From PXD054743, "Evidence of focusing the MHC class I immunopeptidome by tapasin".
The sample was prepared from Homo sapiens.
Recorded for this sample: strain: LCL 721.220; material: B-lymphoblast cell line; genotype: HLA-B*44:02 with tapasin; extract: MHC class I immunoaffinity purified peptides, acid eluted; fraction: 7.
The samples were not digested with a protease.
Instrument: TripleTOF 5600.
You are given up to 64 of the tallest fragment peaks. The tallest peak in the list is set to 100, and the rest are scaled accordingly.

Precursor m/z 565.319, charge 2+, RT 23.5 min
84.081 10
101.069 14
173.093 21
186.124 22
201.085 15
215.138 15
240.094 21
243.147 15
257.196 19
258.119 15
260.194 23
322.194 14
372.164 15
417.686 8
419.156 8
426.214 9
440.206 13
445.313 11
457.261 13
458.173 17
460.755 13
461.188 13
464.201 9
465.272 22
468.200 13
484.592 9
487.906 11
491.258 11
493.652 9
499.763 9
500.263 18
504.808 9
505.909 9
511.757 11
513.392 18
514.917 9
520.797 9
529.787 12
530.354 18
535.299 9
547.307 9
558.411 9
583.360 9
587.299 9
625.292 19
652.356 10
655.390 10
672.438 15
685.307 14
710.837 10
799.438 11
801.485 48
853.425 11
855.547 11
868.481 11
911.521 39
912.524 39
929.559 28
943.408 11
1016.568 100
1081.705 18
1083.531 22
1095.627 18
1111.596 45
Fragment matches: 260.194 -> y2; 445.313 -> y4; 672.438 -> y6; 801.485 -> y7; 929.559 -> y8; 465.272 -> y8++; 529.787 -> y9++; 201.085 -> b2; 685.307 -> b6; 499.763 -> b9++; 911.521 -> y8-H2O; 912.524 -> y8-NH3; 520.797 -> y9-H2O++; 491.258 -> b9-NH3++; 173.093 -> a2; 84.081 -> imm K-NH3; 101.069 -> imm Q
Top candidate: AEQENLGKKL
Probability: 0.99
Mods: none
Elemental formula: C48H84N14O17
Share of listed intensity explained: 32%
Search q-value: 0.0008
Protein: Intraflagellar transport protein 81 homolog (IFT81, Q8WYA0)
Precursor neutral mass: 1128.623 Da
Residues whose order the peaks leave open: N5-L6, G7-K8